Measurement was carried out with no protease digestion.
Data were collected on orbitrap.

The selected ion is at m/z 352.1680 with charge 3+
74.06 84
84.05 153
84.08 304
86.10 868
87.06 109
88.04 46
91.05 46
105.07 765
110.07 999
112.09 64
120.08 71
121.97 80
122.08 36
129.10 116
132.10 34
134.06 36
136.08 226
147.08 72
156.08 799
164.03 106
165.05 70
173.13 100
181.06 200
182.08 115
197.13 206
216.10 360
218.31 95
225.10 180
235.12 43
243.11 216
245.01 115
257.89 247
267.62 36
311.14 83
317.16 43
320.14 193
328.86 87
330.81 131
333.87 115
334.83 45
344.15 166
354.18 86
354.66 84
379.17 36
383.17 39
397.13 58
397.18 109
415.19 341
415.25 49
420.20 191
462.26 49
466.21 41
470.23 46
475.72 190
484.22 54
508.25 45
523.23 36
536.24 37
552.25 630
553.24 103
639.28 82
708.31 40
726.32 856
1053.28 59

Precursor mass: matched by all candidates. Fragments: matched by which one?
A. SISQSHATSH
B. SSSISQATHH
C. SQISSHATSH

Choice C (SQISSHATSH). b and y ion matches: 7 for A, 1 for B and 10 for C.

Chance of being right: 99%
Peak labels: 74.06 immonium T, 84.05 immonium Q-NH3, 86.10 immonium L/I, 110.07 immonium H, 156.08 y1, 216.10 b2, 225.10 y2-H2O, 243.11 y2, 267.62 y5-H2O 2+, 311.14 y6-H2O 2+, 320.14 y6 2+, 344.15 y3, 354.66 y7-H2O 2+, 383.17 int(SSHA), 397.18 y4-H2O, 415.19 y4, 420.20 y8 2+, 475.72 y9-NH3 2+, 552.25 y5, 639.28 y6, 708.31 y7-H2O, 726.32 y7